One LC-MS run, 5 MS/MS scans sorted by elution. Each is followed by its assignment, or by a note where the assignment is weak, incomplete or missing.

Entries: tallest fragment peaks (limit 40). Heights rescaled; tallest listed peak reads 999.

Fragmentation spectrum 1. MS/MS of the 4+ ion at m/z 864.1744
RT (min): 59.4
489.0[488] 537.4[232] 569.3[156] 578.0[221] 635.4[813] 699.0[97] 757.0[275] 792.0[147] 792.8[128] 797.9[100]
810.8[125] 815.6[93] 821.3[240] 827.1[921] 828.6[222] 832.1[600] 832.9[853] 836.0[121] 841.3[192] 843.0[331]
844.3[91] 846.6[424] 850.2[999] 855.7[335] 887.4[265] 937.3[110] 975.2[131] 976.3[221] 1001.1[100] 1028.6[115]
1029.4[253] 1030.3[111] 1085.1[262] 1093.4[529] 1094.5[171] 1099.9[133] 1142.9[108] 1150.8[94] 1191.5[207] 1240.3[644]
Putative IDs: {"[TMT6plex]-RPQYSNPPVQGEVMEGADN[Deamidated]QGAGEQGRPVR": 0.35, "[TMT6plex]-RPQYSNPPVQGEVMEGADNQGAGEQ[Deamidated]GRPVR": 0.05}
Localization is not certain.
Observed mass: 3452.668 Da
Peaks accounted for (top candidate): 841.3 is y7; 578.0 is y11++; 757.0 is y15++; 887.4 is y17++; 1001.1 is y19++; 1029.4 is y20++; 1142.9 is y22++; 1191.5 is y23++; 1240.3 is y24++; 827.1 is y24+++; 699.0 is b10++; 792.0 is b12++; 1150.8 is b19++; 821.3 is y16++ or y24-H2O+++; 1093.4 is y21++ or b18++

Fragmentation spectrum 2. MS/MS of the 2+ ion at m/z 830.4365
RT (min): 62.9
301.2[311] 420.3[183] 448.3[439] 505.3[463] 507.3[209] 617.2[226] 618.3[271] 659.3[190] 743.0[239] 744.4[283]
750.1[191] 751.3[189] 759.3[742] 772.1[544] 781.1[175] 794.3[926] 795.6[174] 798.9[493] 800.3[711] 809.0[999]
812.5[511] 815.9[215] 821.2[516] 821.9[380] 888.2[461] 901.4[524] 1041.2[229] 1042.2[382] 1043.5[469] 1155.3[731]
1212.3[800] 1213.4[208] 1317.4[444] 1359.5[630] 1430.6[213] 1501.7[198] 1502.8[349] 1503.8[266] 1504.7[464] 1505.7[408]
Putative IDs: {"[TMT6plex]-AFGPGLQ[Deamidated]GGSAGSPAR": 0.90}
Molecular formula: C69[13C]4H115N20[15N]O23
Theoretical neutral mass: 1658.8579 Da
Error: +0.3 ppm
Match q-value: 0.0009
Observed mass: 1658.858 Da
Stretches of unproven order: P4-G5, G8-S13, P14-R16
Peaks accounted for: 759.3 is y9; 888.2 is y10; 1155.3 is y13; 1212.3 is y14; 1359.5 is y15; 301.2 is b1; 448.3 is b2; 505.3 is b3; 659.3 is b5; 772.1 is b6; 901.4 is b7; 1317.4 is b13; 420.3 is a2; 744.4 is a6; 821.2 is precursor-H2O++; 1213.4 is y14 13C

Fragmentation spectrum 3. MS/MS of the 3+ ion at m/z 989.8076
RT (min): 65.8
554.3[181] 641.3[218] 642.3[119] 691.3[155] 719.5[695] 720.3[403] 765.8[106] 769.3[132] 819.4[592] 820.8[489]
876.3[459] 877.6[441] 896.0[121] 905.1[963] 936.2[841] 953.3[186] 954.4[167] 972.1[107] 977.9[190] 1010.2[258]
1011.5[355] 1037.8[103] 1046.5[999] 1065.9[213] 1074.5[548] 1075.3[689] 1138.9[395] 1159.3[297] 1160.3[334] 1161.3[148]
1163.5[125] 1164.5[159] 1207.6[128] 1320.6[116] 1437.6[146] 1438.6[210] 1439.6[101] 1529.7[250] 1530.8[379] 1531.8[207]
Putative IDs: {"[TMT6plex]-LLSPAGSSGAPASPAC[Carbamidomethyl]SSPPSSEFM[Oxidation]DVN selected as M+2": 0.55}
Observed mass: 2966.401 Da (M+2 peak)
Peaks accounted for: 641.3 is y5; 1011.5 is b20++; 1207.6 is y11-H2O; 642.3 is y5 13C

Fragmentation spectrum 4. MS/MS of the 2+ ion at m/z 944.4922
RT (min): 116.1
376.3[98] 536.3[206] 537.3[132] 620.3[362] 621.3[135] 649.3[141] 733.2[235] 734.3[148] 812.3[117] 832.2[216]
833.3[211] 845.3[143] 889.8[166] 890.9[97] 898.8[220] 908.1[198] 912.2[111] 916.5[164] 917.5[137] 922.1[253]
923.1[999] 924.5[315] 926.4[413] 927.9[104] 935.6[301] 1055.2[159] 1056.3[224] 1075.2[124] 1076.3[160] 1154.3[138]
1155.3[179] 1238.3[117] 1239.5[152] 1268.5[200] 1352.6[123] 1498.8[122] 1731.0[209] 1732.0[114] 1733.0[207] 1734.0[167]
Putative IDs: {"[TMT6plex]-C[Carbamidomethyl]TEIVDQYIC[Carbamidomethyl]K[TMT6plex] selected as M+1": 0.60, "[TMT6plex]-C[Carbamidomethyl]TEIVDQ[Deamidated]YIC[Carbamidomethyl]K[TMT6plex]": 0.35}
A deamidated peptide is hard to tell from a heavier isotope of the unmodified one.
Observed mass: 1886.970 Da (M+1 peak)
Peaks accounted for (top candidate): 376.3 is y1; 536.3 is y2; 649.3 is y3; 812.3 is y4; 1055.2 is y6; 1154.3 is y7; 620.3 is b3; 733.2 is b4; 832.2 is b5; 1075.2 is b7; 1238.3 is b8; 621.3 is b3 13C

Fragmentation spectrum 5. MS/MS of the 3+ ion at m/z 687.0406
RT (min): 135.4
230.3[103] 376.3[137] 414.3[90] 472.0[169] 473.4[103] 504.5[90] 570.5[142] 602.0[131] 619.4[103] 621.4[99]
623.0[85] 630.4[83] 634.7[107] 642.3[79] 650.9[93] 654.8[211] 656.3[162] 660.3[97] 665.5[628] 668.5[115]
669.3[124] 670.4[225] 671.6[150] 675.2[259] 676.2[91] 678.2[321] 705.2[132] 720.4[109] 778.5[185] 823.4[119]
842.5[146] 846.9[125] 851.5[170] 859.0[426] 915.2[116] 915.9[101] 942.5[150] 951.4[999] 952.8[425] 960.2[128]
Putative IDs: {"[TMT6plex]-IAYQLAVEAESEQK[TMT6plex] with a sodium ion in place of a proton (+21.982 Da); the site is not settled": 0.90}
Observed mass: 2058.100 Da
Peaks accounted for: 376.3 is y1; 504.5 is y2; 720.4 is y4; 942.5 is y6; 472.0 is y6++; 621.4 is y9++; 678.2 is y10++; 823.4 is y12++; 859.0 is y13++; 414.3 is b2; 670.4 is b10++; 778.5 is b12++; 842.5 is b13++

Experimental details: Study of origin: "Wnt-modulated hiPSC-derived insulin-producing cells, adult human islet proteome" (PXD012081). The biological source of the sample is Homo sapiens. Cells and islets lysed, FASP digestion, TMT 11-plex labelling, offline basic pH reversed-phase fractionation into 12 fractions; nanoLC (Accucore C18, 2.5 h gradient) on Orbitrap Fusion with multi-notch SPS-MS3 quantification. The sample: run type: fraction series; material: hiPSC-derived pancreatic endocrine cells and adult pancreatic islets (mixed in TMT pool); extract: basic pH reversed-phase peptide fraction. Cleavage enzyme: trypsin. Tandem mass spectra were obtained on Orbitrap Fusion by means of CID fragmentation. Fragments were measured at unit resolution, so match them within 0.5 m/z.